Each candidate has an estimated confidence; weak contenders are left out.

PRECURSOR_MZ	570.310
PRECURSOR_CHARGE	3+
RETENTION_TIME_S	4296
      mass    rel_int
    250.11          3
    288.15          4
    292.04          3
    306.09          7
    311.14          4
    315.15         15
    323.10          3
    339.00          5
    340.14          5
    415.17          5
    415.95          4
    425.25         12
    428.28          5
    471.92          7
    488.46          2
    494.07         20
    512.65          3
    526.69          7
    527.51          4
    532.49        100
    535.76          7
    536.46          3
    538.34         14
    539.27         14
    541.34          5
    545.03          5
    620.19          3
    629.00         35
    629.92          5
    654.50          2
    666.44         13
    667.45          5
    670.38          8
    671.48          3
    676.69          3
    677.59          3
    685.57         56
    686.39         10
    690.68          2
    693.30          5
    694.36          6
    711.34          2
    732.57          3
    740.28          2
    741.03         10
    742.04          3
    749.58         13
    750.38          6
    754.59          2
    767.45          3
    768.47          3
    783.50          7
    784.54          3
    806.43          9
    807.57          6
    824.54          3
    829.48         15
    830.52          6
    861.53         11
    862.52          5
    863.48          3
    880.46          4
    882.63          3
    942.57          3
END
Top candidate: NPQIDAQIYQLHIR
Confidence in the match: 99%
Other possibilities: nothing close
Mods: none | Formula: C76H121N23O22 | Calculated monoisotopic mass: 1707.9057 Da | Matched intensity: 59% | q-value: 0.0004 | Taxon: Mesomycoplasma hyopneumoniae | Observed mass: 1707.908 Da | Residues the ladder does not order: D5-Q7, I13-R14
Ion assignments: {"532.49": "y13+++", "685.57": "y11++", "629.00": "y10++", "494.07": "y12-H2O+++", "315.15": "y7+++", "829.48": "y6", "538.34": "y4", "666.44": "y5", "749.58": "y12++", "425.25": "y3", "471.92": "y7++", "830.52": "y6 M+1", "667.45": "y5 M+1", "880.46": "b8", "288.15": "y2", "767.45": "b7", "942.57": "y7"}

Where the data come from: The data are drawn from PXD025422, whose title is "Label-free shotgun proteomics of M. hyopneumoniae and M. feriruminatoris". Organisms in this study: Mesomycoplasma hyopneumoniae 232 and Mycoplasma feriruminatoris. Whole-proteome label-free shotgun comparison of a slow-growing mycoplasma (M. hyopneumoniae) and a fast-growing one (M. feriruminatoris) to study proteome features linked to growth rate. Cells of each species were grown in their own medium, lysed with urea or SDS buffer, with two biological replicates per condition and species. Experimental condition: strain: 232; material: cells; medium: Hayflick medium without glucose with 0.5% sodium pyruvate; time: 48 h growth. Enzymatic digestion was performed using trypsin. The instrument was LTQ Orbitrap Velos, and the fragmentation method was CID. MS2 resolution: low (0.5 m/z tolerance).